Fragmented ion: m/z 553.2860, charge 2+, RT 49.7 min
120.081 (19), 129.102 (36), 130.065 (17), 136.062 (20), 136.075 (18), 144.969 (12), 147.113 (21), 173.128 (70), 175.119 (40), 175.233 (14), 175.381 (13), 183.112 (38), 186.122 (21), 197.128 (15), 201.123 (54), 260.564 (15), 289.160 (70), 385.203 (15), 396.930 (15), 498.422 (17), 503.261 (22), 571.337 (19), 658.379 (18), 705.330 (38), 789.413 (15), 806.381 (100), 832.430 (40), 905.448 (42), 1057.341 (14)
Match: VTVTW[+15.9949]VDNR, probability 0.90
Modifications: oxidation on W5
Molecular formula: C48H76N14O16
Theoretical neutral mass: 1104.5564 Da
Mass error: +1.0 ppm
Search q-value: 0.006
What each peak is: {"a2": 173.128, "y1": 175.119, "b2-H2O": 183.112, "b2": 201.123, "y2": 289.160, "y4": 503.261, "y5": 705.330, "y6": 806.381, "y7": 905.448}

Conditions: The sample comes from Cupriavidus metallidurans CH34. Recorded for this sample: medium: Tris-buffered mineral salt medium with sodium gluconate. Protein digestion was performed with trypsin. Instrument and fragmentation method: Orbitrap Exploris 480, HCD.